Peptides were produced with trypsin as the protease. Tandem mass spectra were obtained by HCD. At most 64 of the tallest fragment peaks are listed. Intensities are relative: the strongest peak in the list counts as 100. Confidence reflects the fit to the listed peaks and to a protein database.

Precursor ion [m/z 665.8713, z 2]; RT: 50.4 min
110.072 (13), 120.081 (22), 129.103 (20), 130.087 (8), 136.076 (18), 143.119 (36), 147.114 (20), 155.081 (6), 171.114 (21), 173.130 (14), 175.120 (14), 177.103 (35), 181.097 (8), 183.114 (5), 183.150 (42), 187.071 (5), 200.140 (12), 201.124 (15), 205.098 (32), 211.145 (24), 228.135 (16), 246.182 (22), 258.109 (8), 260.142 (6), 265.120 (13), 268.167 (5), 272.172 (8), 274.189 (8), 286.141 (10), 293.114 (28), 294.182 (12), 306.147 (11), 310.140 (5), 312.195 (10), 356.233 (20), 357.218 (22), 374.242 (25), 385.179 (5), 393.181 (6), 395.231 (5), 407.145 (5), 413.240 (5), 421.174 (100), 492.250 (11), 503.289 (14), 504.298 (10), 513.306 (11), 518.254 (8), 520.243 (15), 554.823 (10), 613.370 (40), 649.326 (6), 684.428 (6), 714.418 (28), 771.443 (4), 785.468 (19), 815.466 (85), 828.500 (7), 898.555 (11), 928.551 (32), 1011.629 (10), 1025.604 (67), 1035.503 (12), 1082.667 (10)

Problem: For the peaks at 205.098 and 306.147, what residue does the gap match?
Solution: The separation is 101.049, consistent with threonine (T) at residue mass 101.048.

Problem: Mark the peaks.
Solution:
| m/z | ion |
|---|---|
| 175.120 | y1 |
| 274.189 | y2 |
| 613.370 | y5 |
| 714.418 | y6 |
| 815.466 | y7 |
| 928.551 | y8 |
| 1025.604 | y9 |
| 513.306 | y9^2 |
| 205.098 | b2 |
| 306.147 | b3 |
| 504.298 | y9-H2O^2 |
| 554.823 | y10-H2O^2 |
| 177.103 | a2 |
| 294.182 | internal TPL-H2O |
| 312.195 | internal TPL |
| 413.240 | internal TPLT |
| 120.081 | immonium F |

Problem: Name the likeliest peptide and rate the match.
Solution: GFTPLTTPEIVR
Match confidence: very strong

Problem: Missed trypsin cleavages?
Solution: Zero missed sites.

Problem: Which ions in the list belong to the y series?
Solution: y1, y2, y5, y6, y7, y8 and y9.

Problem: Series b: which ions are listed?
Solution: b2 and b3.

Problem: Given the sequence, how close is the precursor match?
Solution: m/z (calc) = 665.8719; error = -0.9 ppm.